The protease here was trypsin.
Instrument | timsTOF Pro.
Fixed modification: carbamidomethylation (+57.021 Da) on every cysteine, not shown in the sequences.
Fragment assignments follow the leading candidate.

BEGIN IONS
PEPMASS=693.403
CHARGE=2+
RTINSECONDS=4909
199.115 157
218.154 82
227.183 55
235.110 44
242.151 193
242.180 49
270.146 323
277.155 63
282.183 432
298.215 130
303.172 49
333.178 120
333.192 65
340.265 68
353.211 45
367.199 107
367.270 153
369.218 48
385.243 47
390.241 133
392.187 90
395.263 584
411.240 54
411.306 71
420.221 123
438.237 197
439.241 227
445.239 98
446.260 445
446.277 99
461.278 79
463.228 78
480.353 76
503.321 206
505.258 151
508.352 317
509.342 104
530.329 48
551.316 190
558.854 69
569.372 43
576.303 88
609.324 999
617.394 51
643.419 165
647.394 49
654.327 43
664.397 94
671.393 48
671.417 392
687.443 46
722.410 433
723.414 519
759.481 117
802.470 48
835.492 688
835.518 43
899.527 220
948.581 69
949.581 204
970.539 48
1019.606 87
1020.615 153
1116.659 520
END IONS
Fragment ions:
y2: 218.154
y3: 333.178
y4: 446.260
y5: 609.324
y6: 722.410
y7: 835.492
y8: 948.581
y9: 1019.606
y10: 1116.659
b3: 270.146
b4: 367.199
b5: 438.237
b6: 551.316
b7: 664.397
b5-H2O: 420.221
b8-H2O: 759.481
a3: 242.151
int LY: 277.155
int PAL: 282.183
int ALL: 298.215
int LLY: 390.241
int PALL: 395.263
int LLLY: 503.321
int PALLL: 508.352
int PALLLY: 671.417
Best candidate: [Formyl]-IGAPALLLYIDAK
Conf.: likely
Neutral mass: 1384.791 Da